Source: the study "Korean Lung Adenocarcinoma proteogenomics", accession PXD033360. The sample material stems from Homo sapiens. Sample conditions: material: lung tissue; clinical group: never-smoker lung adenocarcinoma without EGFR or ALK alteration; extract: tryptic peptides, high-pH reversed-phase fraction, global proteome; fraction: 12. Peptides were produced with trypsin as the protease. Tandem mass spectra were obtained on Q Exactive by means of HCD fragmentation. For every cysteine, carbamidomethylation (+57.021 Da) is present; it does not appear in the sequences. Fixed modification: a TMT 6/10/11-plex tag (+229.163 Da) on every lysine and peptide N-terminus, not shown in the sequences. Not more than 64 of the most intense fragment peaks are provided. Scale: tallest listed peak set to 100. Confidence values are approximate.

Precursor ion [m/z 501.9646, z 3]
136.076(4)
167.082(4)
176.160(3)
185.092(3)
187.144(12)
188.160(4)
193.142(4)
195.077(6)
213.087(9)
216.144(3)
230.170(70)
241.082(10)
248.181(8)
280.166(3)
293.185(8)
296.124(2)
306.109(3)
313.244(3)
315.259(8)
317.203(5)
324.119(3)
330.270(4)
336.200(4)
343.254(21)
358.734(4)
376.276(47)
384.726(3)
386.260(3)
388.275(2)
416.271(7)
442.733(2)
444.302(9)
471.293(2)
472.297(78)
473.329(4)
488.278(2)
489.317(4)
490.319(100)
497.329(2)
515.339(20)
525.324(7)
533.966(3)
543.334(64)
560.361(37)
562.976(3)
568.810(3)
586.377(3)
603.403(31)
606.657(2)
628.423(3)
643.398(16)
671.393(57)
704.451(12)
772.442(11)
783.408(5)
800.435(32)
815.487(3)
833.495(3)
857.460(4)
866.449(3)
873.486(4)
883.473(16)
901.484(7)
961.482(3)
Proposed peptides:
1) LEAQETLNK (0.99)
PTMs: only the fixed ones
Monoisotopic mass: 1502.8710 Da
Source protein: Golgi integral membrane protein 4 (GOLIM4, O00461)
Residues: 94-102
Taxon: Homo sapiens
Order not fixed by the main ion series: none
Fragment matches:
tag ion	230.170
a1	315.259
b1	343.254
y1	376.276
a2	444.302
b2	472.297
y2	490.319
a3	515.339
b3-H2O	525.324
b3	543.334
y3-NH3	586.377
y3	603.403
a4	643.398
b4	671.393
y4	704.451
a5	772.442
b5-NH3	783.408
b5	800.435
y5-H2O	815.487
y5	833.495
a6	873.486
b6-H2O	883.473
b6	901.484